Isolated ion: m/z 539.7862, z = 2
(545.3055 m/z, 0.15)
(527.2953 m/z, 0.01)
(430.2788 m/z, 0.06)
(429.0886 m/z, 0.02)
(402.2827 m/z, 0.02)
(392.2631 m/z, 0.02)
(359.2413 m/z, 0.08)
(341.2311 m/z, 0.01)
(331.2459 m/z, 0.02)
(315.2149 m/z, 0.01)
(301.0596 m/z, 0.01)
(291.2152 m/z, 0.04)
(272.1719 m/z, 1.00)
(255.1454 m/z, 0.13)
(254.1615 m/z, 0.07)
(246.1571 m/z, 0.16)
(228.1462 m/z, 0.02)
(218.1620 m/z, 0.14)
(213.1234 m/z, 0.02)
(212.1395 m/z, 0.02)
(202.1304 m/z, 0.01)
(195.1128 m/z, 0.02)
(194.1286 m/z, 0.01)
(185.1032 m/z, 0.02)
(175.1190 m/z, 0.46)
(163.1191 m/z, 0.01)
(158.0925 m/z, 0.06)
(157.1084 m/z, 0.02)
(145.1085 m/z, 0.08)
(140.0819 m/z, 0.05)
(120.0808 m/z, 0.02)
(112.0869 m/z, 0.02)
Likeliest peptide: [iTRAQ4plex]-TLADFDPR
Chance of being right: 99%
Molecular formula: C45[13C]3H75N12[15N]O15
Calculated mass: 1077.5577 Da
Precursor mass error: +0.2 ppm
Explained intensity: 89%
From protein: Ephrin type-A receptor 2 (EPHA2, P29317)
Taxon: Homo sapiens
Neutral mass: 1077.558 Da
Residues the ladder does not order: F5-D6
Fragment assignments: 112.0869 (imm(R-NH3)), 120.0808 (imm(F)), 145.1085 (whole tag), 157.1084 (y1-H2O), 158.0925 (y1-NH3), 175.1190 (y1), 218.1620 (a1), 246.1571 (b1), 254.1615 (y2-H2O), 255.1454 (y2-NH3), 272.1719 (y2), 331.2459 (a2), 341.2311 (b2-H2O), 359.2413 (b2), 402.2827 (a3), 430.2788 (b3), 527.2953 (b4-H2O), 545.3055 (b4)

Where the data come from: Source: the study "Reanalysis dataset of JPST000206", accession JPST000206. In terms of species, the sample is from Homo sapiens. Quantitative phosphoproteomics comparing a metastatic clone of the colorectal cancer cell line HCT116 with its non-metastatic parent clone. The sample: strain: HCT116; material: cells; extract: IMAC phosphopeptide enrichment; itraq mix: metastatic clone (116, 117) and non-metastatic parent clone (114, 115). Protein digestion was performed with trypsin. For these measurements the instrument was LTQ Orbitrap Velos.